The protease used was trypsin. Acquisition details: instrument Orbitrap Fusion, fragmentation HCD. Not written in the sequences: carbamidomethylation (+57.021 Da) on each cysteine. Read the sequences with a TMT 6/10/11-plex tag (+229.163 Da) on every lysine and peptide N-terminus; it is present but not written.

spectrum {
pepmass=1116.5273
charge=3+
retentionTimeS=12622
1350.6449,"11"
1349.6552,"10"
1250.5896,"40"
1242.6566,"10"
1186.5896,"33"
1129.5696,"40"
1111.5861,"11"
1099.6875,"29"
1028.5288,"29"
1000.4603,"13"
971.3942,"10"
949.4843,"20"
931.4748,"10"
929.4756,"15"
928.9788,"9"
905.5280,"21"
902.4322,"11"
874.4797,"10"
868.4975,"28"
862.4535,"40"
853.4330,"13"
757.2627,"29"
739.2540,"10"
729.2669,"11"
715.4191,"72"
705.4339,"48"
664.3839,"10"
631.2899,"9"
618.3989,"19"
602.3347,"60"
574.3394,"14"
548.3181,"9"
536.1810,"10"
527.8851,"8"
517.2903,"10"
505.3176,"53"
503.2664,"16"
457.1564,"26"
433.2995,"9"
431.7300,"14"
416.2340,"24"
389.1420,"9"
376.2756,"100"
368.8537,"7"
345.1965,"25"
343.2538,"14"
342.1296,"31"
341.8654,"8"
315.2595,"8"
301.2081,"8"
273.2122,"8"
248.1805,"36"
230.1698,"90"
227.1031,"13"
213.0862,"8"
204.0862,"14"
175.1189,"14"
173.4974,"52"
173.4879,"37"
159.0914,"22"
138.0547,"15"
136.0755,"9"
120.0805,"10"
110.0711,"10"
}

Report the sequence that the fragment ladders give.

Neutral precursor mass: 3346.560 Da, from m/z 1116.5273 at charge 3+.

y series, read from the C-terminus, starting from water plus a proton (19.018):
y1 376.2756: +357.2578 = K(+229.16)
y2 505.3176: +129.0420 = E
y3 618.3989: +113.0813 = L/I
y4 705.4339: +87.0350 = S
y5 868.4975: +163.0636 = Y
y6 1028.5288: +160.0313 = C(+57.02)
y7 1129.5696: +101.0408 = T
y8 1242.6566: +113.0870 = L/I
Last y ion to whole peptide (MH+): 2104.91 = an unassigned stretch

Reading the b ions from the N-terminus, with a proton (1.007) as the start:
b1 301.2081: +300.2008 = A with the terminal +229.16
b2 416.2340: +115.0259 = D
b3 503.2664: +87.0324 = S
b4 602.3347: +99.0683 = V
b5 715.4191: +113.0844 = L/I
b6 862.4535: +147.0344 = M(+15.99)
b7 949.4843: +87.0308 = S
b9 1250.5896: +301.1053 = a mass that would fit D + W
b10 1349.6552: +99.0656 = V

b 1349.6552 plus y 1242.6566 differs from the neutral mass plus two protons by 756.26 = an unassigned stretch

That gives ADSVLM[Oxidation]S[301.1053]V[756.26]LTCYSLEK; these steps do not settle the rest. Any L could be I.

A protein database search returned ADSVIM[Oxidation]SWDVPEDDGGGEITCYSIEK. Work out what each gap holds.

301.1053: WD, 301.106 by calculation
756.26: PEDDGGGE, 756.256 by calculation
Total: 3346.563 Da calculated, 3346.560 Da from the precursor.

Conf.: almost certain
Fragment annotation: 136.0755 imm(Y), 159.0914 imm(W), 227.1031 PE internal, 230.1698 whole tag, 273.2122 a1, 301.2081 b1, 342.1296 PED internal, 376.2756 y1, 389.1420 SWD internal, 416.2340 b2, 457.1564 PEDD internal, 503.2664 b3, 505.3176 y2, 536.1810 M[Oxidation]SWD internal, 574.3394 a4, 602.3347 b4, 618.3989 y3, 705.4339 y4, 715.4191 b5, 862.4535 b6, 868.4975 y5, 931.4748 b7-H2O, 949.4843 b7, 1028.5288 y6, 1129.5696 y7, 1186.5896 b9-CH4SO, 1242.6566 y8, 1250.5896 b9, 1349.6552 b10